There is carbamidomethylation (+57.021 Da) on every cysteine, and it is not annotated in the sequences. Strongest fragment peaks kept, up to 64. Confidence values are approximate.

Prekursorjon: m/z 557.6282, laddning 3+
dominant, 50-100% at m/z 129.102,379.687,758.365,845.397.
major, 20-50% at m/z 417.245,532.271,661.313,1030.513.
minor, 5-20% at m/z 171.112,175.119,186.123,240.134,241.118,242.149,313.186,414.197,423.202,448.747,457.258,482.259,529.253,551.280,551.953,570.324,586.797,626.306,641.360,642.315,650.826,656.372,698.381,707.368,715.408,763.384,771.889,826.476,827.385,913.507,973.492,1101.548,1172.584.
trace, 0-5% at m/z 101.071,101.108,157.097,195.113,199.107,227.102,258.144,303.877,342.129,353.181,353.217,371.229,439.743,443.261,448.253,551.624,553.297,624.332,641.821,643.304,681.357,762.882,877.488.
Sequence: KELQAAGKSPEDLER (prob. 0.99)
Formula: C70H119N21O26; Precursor error: -0.4 ppm; Explained intensity: 83%; From protein: Glucose-6-phosphate isomerase (GPI, P06744); Protein positions: 447-461; Protein's organism: Homo sapiens; Measured neutral mass: 1669.863 Da
Explained peaks: y1 at 175.119, y3 at 417.245, y4 at 532.271, y5 at 661.313, y6 at 758.365, y6(2+) at 379.687, y7 at 845.397, y7(2+) at 423.202, y8 at 973.492, y9 at 1030.513, y10 at 1101.548, y10(2+) at 551.280, y11 at 1172.584, y11(2+) at 586.797, y12(2+) at 650.826, y13(2+) at 707.368, y14(2+) at 771.889, b2 at 258.144, b3 at 371.229, b5 at 570.324, b6 at 641.360, b7 at 698.381, b8 at 826.476, b9 at 913.507, b9(2+) at 457.258, y5-H2O at 643.304, y7-H2O at 827.385, y7-H2O(2+) at 414.197, y12-H2O(2+) at 641.821, y12-NH3(2+) at 642.315, y14-H2O(2+) at 762.882, b2-H2O at 240.134, b2-NH3 at 241.118, b3-H2O at 353.217, b4-NH3 at 482.259, b5-NH3 at 553.297, b6-NH3 at 624.332, b7-NH3 at 681.357, b9-H2O(2+) at 448.253, b9-NH3(2+) at 448.747, a1 at 101.108, p-H2O(3+) at 551.624, p-NH3(3+) at 551.953, GK internal at 186.123, PE-CO internal at 199.107, PE internal at 227.102, LQ internal at 242.149, LQA internal at 313.186, PED internal at 342.129, immonium Q at 101.071, y14-H2O(2+) M+1 at 763.384

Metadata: Sample: Homo sapiens. The sample: material: right atrium biopsy; clinical group: mitral valve regurgitation; fraction: 11. Peptides were produced with trypsin as the protease. These are HCD spectra acquired on Q Exactive.